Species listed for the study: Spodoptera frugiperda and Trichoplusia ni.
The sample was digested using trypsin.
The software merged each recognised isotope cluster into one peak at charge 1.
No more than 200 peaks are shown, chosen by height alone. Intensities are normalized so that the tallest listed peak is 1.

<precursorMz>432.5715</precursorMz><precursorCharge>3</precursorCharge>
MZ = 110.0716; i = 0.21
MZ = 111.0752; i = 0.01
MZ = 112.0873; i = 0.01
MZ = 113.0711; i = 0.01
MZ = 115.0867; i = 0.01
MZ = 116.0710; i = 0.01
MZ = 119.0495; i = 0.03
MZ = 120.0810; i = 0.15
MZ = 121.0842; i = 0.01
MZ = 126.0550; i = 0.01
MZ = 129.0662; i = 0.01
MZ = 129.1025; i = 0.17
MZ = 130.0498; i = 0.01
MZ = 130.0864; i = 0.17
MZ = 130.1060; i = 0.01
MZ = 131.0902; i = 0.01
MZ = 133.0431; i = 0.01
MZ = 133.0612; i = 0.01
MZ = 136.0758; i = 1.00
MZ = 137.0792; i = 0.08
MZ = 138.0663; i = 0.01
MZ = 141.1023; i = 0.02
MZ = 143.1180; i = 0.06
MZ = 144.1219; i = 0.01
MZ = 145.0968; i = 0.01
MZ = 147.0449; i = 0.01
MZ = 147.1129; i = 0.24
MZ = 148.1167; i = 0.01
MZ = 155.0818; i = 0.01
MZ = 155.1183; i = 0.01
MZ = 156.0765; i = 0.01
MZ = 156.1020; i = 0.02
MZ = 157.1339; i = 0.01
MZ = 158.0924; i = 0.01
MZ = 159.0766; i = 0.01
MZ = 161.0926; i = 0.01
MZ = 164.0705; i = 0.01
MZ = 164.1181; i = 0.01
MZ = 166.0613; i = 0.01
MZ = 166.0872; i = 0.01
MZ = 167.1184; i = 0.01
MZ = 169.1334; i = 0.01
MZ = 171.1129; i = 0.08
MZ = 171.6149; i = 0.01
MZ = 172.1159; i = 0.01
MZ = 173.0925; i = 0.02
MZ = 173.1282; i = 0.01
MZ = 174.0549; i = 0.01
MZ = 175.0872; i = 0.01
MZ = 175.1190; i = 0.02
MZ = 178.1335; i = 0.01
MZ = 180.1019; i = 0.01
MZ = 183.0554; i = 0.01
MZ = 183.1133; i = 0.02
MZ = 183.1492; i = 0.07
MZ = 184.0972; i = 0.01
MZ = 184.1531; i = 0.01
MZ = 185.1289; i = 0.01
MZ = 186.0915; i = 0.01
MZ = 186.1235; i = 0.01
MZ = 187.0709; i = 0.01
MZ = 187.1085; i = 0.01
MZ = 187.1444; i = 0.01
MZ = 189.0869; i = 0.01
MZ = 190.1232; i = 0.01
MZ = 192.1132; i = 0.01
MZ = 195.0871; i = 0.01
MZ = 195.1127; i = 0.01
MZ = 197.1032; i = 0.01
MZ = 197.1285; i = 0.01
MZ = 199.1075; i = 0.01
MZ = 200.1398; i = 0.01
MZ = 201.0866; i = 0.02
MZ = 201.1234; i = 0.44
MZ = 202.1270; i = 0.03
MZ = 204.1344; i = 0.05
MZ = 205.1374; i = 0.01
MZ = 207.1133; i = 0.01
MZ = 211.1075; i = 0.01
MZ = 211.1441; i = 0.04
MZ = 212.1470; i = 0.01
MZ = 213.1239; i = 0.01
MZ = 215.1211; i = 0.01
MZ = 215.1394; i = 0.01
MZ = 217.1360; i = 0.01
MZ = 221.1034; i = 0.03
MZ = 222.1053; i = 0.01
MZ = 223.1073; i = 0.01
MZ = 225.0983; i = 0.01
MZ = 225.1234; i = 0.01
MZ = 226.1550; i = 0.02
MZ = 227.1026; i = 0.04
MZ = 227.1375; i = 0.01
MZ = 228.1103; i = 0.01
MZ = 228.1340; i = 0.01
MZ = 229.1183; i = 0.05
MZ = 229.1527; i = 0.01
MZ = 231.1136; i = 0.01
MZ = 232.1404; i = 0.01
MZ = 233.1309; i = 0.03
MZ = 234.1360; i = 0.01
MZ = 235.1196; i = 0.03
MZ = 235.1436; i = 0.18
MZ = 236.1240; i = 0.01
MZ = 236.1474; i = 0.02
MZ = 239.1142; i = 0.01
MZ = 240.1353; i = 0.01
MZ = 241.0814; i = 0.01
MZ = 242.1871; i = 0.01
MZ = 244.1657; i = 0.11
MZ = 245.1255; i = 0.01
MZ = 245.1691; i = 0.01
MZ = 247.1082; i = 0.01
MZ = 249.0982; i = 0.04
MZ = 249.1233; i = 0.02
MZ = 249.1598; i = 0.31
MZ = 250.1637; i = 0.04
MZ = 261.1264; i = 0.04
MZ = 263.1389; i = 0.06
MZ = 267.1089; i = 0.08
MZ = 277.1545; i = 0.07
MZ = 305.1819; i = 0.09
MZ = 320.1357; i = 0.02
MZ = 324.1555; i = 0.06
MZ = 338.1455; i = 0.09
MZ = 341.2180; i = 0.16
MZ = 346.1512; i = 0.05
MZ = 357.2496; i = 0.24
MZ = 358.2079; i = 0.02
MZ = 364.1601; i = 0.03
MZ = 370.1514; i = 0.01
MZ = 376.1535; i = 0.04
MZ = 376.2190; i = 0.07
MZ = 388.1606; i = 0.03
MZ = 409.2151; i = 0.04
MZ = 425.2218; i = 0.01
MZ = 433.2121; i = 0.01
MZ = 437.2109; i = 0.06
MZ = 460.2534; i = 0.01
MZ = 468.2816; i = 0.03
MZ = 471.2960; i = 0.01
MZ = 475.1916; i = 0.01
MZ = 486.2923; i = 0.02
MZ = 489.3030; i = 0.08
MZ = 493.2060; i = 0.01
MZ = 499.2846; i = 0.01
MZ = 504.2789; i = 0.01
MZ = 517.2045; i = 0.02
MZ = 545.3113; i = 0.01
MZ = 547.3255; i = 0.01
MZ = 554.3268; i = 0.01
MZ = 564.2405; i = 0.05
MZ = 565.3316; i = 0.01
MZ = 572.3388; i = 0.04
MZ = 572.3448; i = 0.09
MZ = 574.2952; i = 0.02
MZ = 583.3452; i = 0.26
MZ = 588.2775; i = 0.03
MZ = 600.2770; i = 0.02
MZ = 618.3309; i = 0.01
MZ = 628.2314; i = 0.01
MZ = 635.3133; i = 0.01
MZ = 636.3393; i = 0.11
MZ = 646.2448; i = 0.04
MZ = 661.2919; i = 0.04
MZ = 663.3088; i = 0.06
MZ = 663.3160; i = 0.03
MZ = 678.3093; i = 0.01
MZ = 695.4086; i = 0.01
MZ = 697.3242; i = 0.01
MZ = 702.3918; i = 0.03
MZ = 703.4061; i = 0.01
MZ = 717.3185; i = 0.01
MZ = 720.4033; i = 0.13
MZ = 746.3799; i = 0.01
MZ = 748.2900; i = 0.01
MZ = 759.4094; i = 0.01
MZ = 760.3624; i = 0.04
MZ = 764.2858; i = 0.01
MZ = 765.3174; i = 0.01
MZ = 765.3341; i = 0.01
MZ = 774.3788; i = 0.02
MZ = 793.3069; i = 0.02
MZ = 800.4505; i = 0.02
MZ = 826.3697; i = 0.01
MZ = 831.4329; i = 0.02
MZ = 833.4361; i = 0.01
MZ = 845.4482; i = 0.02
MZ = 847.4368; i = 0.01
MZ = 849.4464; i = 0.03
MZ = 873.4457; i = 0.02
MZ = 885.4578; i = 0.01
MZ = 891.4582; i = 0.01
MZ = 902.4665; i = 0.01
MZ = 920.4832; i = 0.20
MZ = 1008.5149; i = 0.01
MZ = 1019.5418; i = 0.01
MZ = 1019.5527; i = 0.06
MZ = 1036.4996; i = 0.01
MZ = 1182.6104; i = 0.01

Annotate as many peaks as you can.
y1	147.1129
y3	357.2496
y4	486.2923
y5	583.3452
y6	720.4033
y7	849.4464
y8	920.4832
y9	1019.5527
y10	1182.6104
b2	277.1545
b3	376.2190
y1-H2O	129.1025
y1-NH3	130.0864
y2-H2O	242.1871
y4-H2O	468.2816
y5-H2O	565.3316
y6-H2O	702.3918
y7-H2O	831.4329
y8-H2O	902.4665
a2	249.1598
internal-VA-CO	143.1180
internal-VA	171.1129
internal-AE-CO	173.0925
internal-PI-CO	183.1492
internal-PE-CO	199.1075
internal-AE	201.0866
internal-PI	211.1441
internal-PE	227.1026
internal-HP	235.1196
internal-YV-CO	235.1436
internal-EH-CO	239.1142
internal-EH-H2O	249.0982
internal-YV	263.1389
internal-EH	267.1089
internal-AEH-H2O	320.1357
internal-PEP	324.1555
internal-AEH	338.1455
internal-EHP-H2O	346.1512
internal-EHP	364.1601
internal-VAEH	437.2109
internal-EHPE	493.2060
Imm-H	110.0716
Imm-Y	136.0758
Imm-H+i	111.0752
y1-H2O+i	130.1060
y1-NH3+i	131.0902
Imm-Y+i	137.0792
internal-VA-CO+i	144.1219
y1+i	148.1167
internal-VA+i	172.1159
internal-PI-CO+i	184.1531
internal-PI+i	212.1470
internal-HP+i	236.1240
internal-YV-CO+i	236.1474
a2+i	250.1637

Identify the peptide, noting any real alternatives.
LYVAEHPEPIK (very strong)

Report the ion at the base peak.
The ion Imm-Y accounts for m/z 136.0758: the immonium ion of tyrosine.

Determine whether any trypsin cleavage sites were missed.
Zero missed sites.

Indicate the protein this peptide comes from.
RNA helicase (SFRICE_031634, A0A2H1WIX0, Spodoptera frugiperda), residues 1338 to 1348 (other genes whose proteins hold it: 1).

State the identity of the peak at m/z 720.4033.
Peak m/z 720.4033 -> y6: the last 6 residues (HPEPIK), charge 1+.